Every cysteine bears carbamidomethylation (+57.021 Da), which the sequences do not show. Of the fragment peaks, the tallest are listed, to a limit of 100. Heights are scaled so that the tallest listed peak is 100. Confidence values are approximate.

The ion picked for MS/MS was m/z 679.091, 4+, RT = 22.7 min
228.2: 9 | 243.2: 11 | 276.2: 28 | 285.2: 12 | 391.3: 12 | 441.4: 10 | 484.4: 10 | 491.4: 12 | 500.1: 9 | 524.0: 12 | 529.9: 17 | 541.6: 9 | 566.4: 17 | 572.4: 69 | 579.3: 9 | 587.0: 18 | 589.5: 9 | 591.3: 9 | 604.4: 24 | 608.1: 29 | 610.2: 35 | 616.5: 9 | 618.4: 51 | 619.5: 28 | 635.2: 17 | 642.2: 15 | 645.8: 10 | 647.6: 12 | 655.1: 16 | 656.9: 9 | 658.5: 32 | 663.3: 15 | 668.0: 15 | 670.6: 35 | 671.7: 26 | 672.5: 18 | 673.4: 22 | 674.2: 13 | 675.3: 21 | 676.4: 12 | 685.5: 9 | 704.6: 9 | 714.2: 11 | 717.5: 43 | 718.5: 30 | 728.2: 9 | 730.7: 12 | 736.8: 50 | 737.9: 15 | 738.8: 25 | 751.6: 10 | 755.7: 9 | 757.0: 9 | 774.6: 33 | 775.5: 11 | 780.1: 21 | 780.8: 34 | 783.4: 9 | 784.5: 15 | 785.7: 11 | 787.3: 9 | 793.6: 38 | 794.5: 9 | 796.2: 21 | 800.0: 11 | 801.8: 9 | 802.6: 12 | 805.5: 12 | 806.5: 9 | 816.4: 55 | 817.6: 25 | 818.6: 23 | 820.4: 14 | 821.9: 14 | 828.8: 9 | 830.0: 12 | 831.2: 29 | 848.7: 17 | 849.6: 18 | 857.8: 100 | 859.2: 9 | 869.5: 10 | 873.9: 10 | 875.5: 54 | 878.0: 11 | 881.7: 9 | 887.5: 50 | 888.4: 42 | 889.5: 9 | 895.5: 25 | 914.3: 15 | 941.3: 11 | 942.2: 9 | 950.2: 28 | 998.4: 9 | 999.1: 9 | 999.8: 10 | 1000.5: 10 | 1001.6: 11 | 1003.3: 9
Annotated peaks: 228.2 = b2; 276.2 = y2; 391.3 = y3; 618.4 = y5; 717.5 = y6; 736.8 = b13^2+; 793.6 = b14^2+; 816.4 = y7; 817.6 = y7 isotope; 857.8 = b15^2+; 887.5 = y8; 914.3 = b16^2+; 998.4 = b9; 999.1 = b18^2+; 1000.5 = y9
Putative IDs:
- RAPTDEEKASEQENQLAVVNLDTR (0.99)
Modifications: none
Elemental formula: C111H185N35O44
Calculated monoisotopic mass: 2712.3315 Da
Share of listed intensity explained: 26%
Protein: Aspartate--tRNA ligase, cytoplasmic (dars-1, Q03577)
Measured neutral mass: 2712.335 Da
Order not fixed by the main ion series: R1-A2, P3-A9, S10-E13, N20-L21, T23-R24

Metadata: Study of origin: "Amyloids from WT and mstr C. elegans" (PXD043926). The material is from Caenorhabditis elegans. The peptides come from proteins digested with trypsin. Mass spectrometer: Orbitrap Fusion Lumos. Fragmentation method: HCD. Fragment masses are of low resolution, good to about 0.5 m/z.